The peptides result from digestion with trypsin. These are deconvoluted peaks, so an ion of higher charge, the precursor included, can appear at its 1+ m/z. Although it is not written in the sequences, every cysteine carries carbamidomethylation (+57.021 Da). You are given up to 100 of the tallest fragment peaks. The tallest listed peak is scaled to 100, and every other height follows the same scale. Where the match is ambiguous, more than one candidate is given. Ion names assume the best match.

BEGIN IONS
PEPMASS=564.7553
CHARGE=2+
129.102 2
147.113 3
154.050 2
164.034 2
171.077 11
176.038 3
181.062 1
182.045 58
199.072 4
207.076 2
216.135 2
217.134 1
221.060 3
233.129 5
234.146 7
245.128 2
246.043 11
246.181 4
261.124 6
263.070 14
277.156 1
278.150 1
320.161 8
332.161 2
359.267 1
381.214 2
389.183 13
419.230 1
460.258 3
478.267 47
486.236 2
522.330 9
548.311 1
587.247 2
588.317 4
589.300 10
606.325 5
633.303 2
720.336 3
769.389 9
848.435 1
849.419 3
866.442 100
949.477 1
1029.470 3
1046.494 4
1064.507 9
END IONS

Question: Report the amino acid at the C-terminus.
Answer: That is lysine (K).

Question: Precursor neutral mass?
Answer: In daltons, 1127.496, from (m/z − 1.00728) × 2.

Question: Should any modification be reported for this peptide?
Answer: Yes, record oxidation on M2.

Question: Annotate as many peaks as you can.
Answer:
147.113	y1
234.146	y2
381.214	y3
478.267	y4
606.325	y5
769.389	y6
866.442	y7
263.070	b2
129.102	y1-H2O
216.135	y2-H2O
460.258	y4-H2O
588.317	y5-H2O
589.300	y5-NH3
848.435	y7-H2O
849.419	y7-NH3
949.477	y8-CH4SO
199.072	b2-CH4SO
587.247	b5-CH4SO
217.134	PF-CO internal
233.129	PY-CO internal
245.128	PF internal
261.124	PY internal
332.161	PFS internal
389.183	PYQ internal
486.236	PYQP internal
633.303	PYQPF internal
720.336	PYQPFS internal

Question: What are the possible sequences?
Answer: DM[Oxidation]PYQPFSK
Match confidence: 99%
Other contenders: n/a

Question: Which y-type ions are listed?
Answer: y1, y2, y3, y4, y5, y6 and y7.

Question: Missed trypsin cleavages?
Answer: Count: 0.

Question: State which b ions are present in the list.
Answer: b2.

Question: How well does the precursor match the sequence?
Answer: The calculated m/z comes out at 564.7551, for an error of +0.3 ppm.